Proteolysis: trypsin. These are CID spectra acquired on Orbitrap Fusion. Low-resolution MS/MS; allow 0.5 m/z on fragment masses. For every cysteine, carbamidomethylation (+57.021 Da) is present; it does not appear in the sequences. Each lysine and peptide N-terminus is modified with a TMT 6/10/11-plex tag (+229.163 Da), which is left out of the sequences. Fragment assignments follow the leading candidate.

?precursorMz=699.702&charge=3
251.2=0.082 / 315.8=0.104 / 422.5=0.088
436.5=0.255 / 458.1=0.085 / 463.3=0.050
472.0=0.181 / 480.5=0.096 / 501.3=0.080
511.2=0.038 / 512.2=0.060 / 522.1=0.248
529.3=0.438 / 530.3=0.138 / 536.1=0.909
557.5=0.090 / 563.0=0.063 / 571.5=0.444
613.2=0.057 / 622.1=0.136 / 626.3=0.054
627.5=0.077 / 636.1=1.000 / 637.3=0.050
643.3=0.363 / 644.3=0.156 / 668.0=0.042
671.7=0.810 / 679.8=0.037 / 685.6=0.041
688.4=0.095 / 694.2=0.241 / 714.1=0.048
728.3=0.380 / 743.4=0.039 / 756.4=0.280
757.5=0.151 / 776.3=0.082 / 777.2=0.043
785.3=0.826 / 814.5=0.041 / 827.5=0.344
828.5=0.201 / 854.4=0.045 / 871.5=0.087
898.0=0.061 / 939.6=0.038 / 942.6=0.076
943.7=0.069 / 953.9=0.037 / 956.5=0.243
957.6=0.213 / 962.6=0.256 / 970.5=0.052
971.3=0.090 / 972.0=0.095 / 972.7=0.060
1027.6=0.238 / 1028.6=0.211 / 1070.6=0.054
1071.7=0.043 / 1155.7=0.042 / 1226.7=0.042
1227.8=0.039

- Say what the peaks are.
  251.2 is b2^2, 315.8 is b3^2, 436.5 is b5^2, 472.0 is b6^2, 501.3 is b2, 511.2 is y4-H2O, 512.2 is y4-NH3, 529.3 is y4, 530.3 is y4 13C, 536.1 is b7^2, 571.5 is b8^2, 626.3 is y5-NH3, 636.1 is b9^2, 643.3 is y5, 644.3 is y5 13C, 671.7 is b10^2, 728.3 is b11^2, 743.4 is b4, 756.4 is y6, 757.5 is y6 13C, 785.3 is b12^2, 827.5 is y7, 828.5 is y7 13C, 854.4 is b5-NH3, 871.5 is b5, 939.6 is y8-NH3, 942.6 is b6, 956.5 is y8, 1027.6 is y9, 1070.6 is b7, 1071.7 is b7 13C, 1155.7 is y10, 1226.7 is y11, 1227.8 is y11 13C

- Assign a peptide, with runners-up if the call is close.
  RDELQAQAEALNPQER
Assignment confidence: firm

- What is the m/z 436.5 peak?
  The peak at m/z 436.5 comes from b5^2, that is, the first 5 residues (RDELQ), charge 2+.

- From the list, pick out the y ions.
  y4, y5, y6, y7, y8, y9, y10 and y11.